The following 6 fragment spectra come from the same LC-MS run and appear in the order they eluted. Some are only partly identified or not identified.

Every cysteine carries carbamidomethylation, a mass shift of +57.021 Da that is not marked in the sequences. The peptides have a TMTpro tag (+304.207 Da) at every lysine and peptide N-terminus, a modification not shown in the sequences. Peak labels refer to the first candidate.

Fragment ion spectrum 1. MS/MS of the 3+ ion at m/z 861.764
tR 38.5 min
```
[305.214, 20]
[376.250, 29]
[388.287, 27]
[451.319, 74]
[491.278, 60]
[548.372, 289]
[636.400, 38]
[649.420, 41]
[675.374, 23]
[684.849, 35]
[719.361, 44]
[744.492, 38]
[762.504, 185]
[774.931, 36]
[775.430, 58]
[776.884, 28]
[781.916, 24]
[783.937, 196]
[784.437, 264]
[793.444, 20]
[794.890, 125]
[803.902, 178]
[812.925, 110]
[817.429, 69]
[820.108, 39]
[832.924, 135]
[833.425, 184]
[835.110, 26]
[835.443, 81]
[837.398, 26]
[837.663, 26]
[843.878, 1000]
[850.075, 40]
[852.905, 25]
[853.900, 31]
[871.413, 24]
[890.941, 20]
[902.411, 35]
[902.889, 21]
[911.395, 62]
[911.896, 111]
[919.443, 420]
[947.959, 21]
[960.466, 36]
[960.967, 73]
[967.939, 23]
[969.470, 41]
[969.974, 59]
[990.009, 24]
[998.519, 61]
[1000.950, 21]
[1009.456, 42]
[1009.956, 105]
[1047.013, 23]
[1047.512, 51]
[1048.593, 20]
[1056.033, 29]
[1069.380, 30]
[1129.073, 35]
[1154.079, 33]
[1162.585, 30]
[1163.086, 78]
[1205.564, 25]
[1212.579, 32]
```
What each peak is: {"451.32": "y(1)", "548.37": "y(2)", "649.42": "y(3)", "762.50": "y(4)", "1048.59": "y(7)", "832.92": "y(12)++", "376.25": "b(1)", "675.37": "b(4)", "919.44": "b(6)", "684.85": "b(10)++", "911.40": "b(14)++", "967.94": "b(15)++", "744.49": "y(4)-H2O", "783.94": "y(12)-H3PO4++", "998.52": "y(16)-H3PO4++", "902.41": "b(6)-NH3", "719.36": "b(11)-H3PO4++", "902.89": "b(14)-NH3++", "969.47": "b(16)-H3PO4++", "1009.46": "b(16)-H2O++", "1009.96": "b(16)-NH3++", "305.21": "cleaved tag", "784.44": "y(12)-H3PO4++ 13C", "833.43": "y(12)++ 13C", "911.90": "b(14)++ 13C", "969.97": "b(16)-H3PO4++ 13C"}
Matches:
1) ANGQEN(+0.98)GHVRS(+79.97)NGDLTPK, 85%
Explained intensity: 49%
Backbone bonds with an ion: 9 of 17

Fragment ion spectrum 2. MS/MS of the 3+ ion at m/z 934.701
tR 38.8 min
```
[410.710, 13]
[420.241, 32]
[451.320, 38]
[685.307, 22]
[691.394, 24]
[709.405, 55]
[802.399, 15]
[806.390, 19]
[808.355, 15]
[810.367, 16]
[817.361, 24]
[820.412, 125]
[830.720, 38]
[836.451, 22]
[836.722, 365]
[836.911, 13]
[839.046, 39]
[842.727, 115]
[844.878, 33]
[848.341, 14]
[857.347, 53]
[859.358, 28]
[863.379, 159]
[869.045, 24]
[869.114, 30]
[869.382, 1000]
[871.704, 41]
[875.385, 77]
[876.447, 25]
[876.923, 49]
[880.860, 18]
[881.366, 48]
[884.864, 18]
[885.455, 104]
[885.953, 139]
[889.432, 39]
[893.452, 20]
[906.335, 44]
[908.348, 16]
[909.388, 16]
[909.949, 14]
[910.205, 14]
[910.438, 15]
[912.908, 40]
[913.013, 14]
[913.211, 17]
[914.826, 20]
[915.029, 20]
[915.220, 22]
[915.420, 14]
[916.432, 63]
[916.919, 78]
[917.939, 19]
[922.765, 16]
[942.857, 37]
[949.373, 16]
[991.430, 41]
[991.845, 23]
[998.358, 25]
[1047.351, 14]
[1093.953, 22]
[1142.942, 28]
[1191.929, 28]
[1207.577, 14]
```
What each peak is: {"451.32": "y(1)", "709.41": "y(3)", "991.43": "y(5)", "908.35": "y(11)++", "991.85": "y(12)++", "1191.93": "y(15)++", "420.24": "b(1)", "820.41": "b(4)", "410.71": "b(4)++", "685.31": "b(8)++", "906.34": "b(11)++", "1047.35": "b(13)++", "691.39": "y(3)-H2O", "893.45": "y(5)-H3PO4", "859.36": "y(11)-H3PO4++", "942.86": "y(12)-H3PO4++", "1142.94": "y(15)-H3PO4++", "802.40": "b(4)-H2O", "889.43": "b(5)-H3PO4", "857.35": "b(11)-H3PO4++", "998.36": "b(13)-H3PO4++"}
Matches:
1) DREDS(+79.97)PERCS(+79.97)DS(+79.97)DEEK, 85%
Explained intensity: 20%
Backbone bonds with an ion: 7 of 15

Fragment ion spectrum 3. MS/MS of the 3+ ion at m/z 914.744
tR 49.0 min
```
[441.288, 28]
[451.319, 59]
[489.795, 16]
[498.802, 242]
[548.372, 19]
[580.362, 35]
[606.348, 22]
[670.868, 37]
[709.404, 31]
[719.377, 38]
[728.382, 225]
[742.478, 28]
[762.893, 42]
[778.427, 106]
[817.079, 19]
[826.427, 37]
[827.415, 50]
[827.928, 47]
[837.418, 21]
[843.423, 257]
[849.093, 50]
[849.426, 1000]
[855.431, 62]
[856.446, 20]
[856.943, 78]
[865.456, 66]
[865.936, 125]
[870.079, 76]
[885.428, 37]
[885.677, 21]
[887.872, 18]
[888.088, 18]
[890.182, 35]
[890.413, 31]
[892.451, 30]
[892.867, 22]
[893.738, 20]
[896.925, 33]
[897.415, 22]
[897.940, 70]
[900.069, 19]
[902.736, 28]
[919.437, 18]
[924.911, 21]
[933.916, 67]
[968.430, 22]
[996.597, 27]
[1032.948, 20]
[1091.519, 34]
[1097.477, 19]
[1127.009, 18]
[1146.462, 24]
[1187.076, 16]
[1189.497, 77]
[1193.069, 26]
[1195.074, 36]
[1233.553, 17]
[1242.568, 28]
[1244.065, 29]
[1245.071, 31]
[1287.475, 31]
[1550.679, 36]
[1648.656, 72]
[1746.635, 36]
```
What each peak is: {"451.32": "y(1)", "580.36": "y(2)", "709.40": "y(3)", "1287.48": "y(7)", "1746.64": "y(11)", "441.29": "b(3)++", "996.60": "b(4)", "498.80": "b(4)++", "606.35": "b(6)++", "670.87": "b(7)++", "728.38": "b(8)++", "933.92": "b(11)++", "1146.46": "b(14)++", "778.43": "y(4)-H3PO4", "1189.50": "y(7)-H3PO4", "1648.66": "y(11)-H3PO4", "1127.01": "y(14)-H3PO4++", "489.80": "b(4)-H2O++", "719.38": "b(8)-H2O++", "762.89": "b(9)-H3PO4++", "827.42": "b(10)-H3PO4++", "924.91": "b(11)-H2O++", "968.43": "b(12)-H3PO4++", "1032.95": "b(13)-H3PO4++", "1097.48": "b(14)-H3PO4++"}
Matches:
1) SGKN(+0.98)SQEDS(+79.97)EDS(+79.97)EEK, 70%

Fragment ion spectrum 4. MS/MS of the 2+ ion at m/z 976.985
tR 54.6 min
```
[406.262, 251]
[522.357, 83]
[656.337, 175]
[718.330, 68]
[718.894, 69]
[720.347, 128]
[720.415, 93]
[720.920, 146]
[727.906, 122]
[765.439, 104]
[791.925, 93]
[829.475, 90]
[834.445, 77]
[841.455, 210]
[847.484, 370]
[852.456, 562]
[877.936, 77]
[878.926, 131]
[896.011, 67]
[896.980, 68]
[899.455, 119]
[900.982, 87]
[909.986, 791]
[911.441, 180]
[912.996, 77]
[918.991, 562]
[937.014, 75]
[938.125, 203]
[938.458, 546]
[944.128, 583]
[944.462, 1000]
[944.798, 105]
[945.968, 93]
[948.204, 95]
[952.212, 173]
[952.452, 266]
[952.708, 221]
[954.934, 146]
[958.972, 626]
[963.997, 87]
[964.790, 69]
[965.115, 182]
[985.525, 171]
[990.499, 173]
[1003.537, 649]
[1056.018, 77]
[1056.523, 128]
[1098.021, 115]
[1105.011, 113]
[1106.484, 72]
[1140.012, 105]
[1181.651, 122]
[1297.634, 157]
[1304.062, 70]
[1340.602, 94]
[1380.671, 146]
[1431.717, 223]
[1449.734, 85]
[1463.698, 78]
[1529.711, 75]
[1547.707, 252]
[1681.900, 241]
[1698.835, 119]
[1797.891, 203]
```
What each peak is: {"656.34": "y(6)", "852.46": "y(8)", "1106.48": "y(10)", "1547.71": "y(15)", "406.26": "b(1)", "847.48": "b(6)", "1297.63": "b(10)", "1698.84": "b(14)", "1797.89": "b(15)", "834.45": "y(8)-H2O", "1449.73": "y(15)-H3PO4", "829.48": "b(6)-H2O", "1003.54": "b(8)-H3PO4", "1380.67": "b(11)-H2O"}
Matches:
1) TPATTASS(+79.97)PVTTAQVH, 70%
2) TPATTAS(+79.97)SPVTTAQVH, 10%
Same sequence; the site is what is uncertain.

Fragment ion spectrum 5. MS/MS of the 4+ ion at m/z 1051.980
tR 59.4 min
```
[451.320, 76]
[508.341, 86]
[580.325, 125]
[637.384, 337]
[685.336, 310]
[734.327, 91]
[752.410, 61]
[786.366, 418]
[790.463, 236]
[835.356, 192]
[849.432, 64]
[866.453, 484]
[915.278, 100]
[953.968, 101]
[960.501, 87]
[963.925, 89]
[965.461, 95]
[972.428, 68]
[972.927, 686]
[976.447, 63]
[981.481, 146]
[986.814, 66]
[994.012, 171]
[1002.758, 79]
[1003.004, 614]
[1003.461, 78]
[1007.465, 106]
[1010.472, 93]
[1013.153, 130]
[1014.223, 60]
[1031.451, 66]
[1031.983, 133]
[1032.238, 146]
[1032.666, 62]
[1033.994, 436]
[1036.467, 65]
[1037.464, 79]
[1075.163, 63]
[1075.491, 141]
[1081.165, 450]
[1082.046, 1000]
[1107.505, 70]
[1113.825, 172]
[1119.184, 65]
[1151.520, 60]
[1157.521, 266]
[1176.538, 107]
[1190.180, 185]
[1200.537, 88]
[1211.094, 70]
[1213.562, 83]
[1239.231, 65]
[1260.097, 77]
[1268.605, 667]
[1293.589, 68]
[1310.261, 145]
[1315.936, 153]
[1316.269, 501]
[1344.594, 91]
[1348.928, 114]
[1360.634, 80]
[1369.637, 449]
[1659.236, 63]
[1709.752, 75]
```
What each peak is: {"451.32": "y(1)", "508.34": "y(2)", "637.38": "y(3)", "752.41": "y(4)", "866.45": "y(5)", "981.48": "y(6)", "734.33": "y(9)++", "835.36": "y(11)++", "580.33": "b(3)", "790.46": "b(5)", "960.50": "b(16)++", "1082.05": "b(18)++", "1211.09": "b(21)++", "1268.61": "b(22)++", "1369.64": "b(24)++", "965.46": "b(25)+++", "1113.83": "b(28)+++", "1190.18": "b(30)+++", "849.43": "y(5)-NH3", "1260.10": "b(22)-NH3++", "1360.63": "b(24)-H2O++"}
Matches:
1) SSTPLPTVSSSAENTRQN(+0.98)GSNDSDRY(+79.97)SDNDEGK, 85%
Explained intensity: 41%
Backbone bonds with an ion: 14 of 32

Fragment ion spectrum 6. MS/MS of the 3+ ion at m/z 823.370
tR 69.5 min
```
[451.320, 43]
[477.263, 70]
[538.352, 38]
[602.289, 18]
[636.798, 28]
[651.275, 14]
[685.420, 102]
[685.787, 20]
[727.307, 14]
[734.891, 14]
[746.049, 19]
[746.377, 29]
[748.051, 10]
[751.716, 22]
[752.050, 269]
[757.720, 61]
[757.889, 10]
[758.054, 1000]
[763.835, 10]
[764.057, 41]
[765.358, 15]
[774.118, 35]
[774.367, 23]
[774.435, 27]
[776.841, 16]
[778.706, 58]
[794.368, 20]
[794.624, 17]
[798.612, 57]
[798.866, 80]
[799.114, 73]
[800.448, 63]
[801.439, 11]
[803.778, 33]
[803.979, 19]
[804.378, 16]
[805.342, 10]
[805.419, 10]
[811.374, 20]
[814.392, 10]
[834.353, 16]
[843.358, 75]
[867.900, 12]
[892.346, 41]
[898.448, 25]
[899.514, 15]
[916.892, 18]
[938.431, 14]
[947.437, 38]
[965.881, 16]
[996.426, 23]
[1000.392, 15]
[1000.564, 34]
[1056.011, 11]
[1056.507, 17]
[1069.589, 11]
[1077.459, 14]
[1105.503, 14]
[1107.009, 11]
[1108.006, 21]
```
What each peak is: {"451.32": "y(1)", "538.35": "y(2)", "685.42": "y(3)", "800.45": "y(4)", "899.51": "y(5)", "1000.56": "y(6)", "996.43": "y(15)++", "477.26": "b(2)", "651.28": "b(10)++", "892.35": "b(14)++", "965.88": "b(15)++", "1069.59": "y(7)-H3PO4", "734.89": "y(10)-H3PO4++", "947.44": "y(15)-H3PO4++", "804.38": "b(7)-H3PO4", "602.29": "b(10)-H3PO4++", "685.79": "b(11)-H3PO4++", "843.36": "b(14)-H3PO4++", "916.89": "b(15)-H3PO4++", "1000.39": "b(16)-H2O++"}
Matches:
1) GN(+0.98)GS(+79.97)GGSRENS(+79.97)TVDFSK, 90%
Explained intensity: 24%
Backbone bonds with an ion: 8 of 16

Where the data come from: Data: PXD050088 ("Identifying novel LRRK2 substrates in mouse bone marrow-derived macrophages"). Organism: Mus musculus. The study asks how the Parkinson's disease-linked LRRK2 G2019S variant, and a kinase-dead D1994A mutant, change LRRK2 substrate phosphorylation in mouse bone marrow-derived macrophages after lysosomal damage. Wild-type and mutant macrophages, untreated or treated with LLOMe, were compared by TMTpro 16-plex proteomics and phosphoproteomics with four replicates per condition. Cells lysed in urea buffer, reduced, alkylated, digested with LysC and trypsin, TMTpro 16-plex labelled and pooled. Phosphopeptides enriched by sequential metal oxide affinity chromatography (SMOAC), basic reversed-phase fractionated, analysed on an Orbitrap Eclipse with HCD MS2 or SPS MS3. Sample conditions: material: bone marrow-derived macrophages. Digestion enzyme: trypsin. Which instrument and fragmentation? Orbitrap Eclipse and CID.